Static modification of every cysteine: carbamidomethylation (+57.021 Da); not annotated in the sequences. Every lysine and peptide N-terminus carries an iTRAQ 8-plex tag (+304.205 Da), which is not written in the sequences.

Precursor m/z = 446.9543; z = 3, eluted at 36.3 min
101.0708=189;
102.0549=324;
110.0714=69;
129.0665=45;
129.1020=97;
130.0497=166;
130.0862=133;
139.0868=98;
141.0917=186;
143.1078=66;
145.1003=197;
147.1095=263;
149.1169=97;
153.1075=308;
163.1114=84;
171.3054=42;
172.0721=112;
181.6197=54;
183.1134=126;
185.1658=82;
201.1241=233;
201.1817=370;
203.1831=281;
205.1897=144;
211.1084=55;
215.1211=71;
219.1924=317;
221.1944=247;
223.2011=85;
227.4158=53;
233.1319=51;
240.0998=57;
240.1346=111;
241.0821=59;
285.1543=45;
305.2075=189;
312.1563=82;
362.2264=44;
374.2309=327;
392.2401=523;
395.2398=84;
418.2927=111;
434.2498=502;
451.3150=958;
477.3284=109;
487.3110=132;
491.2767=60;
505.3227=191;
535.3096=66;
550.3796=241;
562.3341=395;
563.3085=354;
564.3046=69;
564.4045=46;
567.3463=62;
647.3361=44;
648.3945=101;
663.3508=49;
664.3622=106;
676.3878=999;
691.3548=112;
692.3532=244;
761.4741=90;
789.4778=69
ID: SIGNLVK (confidence 0.95)
PTMs: only the fixed ones
Formula: C46[13C]14H107N15[15N]2O16
Monoisotopic mass: 1337.8492 Da
Matched intensity: 32%
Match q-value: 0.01
Observed mass: 1337.841 Da
Peak labels:
| m/z | ion |
|---|---|
| 285.1543 | internal IGN |
| 305.2075 | intact tag |
| 392.2401 | b1 |
| 451.3150 | y1 |
| 477.3284 | a2 |
| 487.3110 | b2-H2O |
| 505.3227 | b2 |
| 550.3796 | y2 |
| 648.3945 | a4 |
| 676.3878 | b4 |
| 761.4741 | a5 |
| 789.4778 | b5 |

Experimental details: The sample comes from Capra hircus. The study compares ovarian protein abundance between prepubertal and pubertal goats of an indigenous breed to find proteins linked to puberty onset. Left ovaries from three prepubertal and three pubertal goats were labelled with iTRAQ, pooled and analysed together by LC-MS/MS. Experimental condition: strain: Anhui white goat; material: ovary; itraq mix: prepubertal and pubertal ovaries. Digestion protease: trypsin. Spectra from Q Exactive HF.